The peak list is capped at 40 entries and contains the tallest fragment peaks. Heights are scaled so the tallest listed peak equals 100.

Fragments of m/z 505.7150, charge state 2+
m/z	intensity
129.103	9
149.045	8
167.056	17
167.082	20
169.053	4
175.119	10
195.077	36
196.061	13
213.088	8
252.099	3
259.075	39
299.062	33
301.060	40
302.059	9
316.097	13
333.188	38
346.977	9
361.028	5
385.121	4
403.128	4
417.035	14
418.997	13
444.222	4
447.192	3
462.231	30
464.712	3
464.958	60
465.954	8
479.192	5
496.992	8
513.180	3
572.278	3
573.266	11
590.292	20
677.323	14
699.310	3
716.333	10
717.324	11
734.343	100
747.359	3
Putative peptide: EM[+15.9949]GSQEGTR
Estimated confidence: confident
Other candidates: n/a
Calculated mass: 1009.4135 Da
Error: +2.0 ppm
Matched intensity: 49%
Backbone bonds with an ion: 6 of 8
Source protein: Telomerase-binding protein EST1A (SMG6, Q86US8)
Protein positions: 1166-1174
Neutral mass: 1009.415 Da
Order not fixed by the main ion series: E1-M2, G7-T8
Fragment annotation:
ion	m/z
y1	175.119
y3	333.188
y4	462.231
y5	590.292
y6	677.323
y7	734.343
y4-H2O	444.222
y5-H2O	572.278
y5-NH3	573.266
y7-H2O	716.333
y7-NH3	717.324
b2-CH4SO	213.088
b2-H2O	259.075
b3-H2O	316.097
b4-H2O	403.128

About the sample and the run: The sample material stems from Homo sapiens. Digestion was done with trypsin. The peptide ions were fragmented by HCD.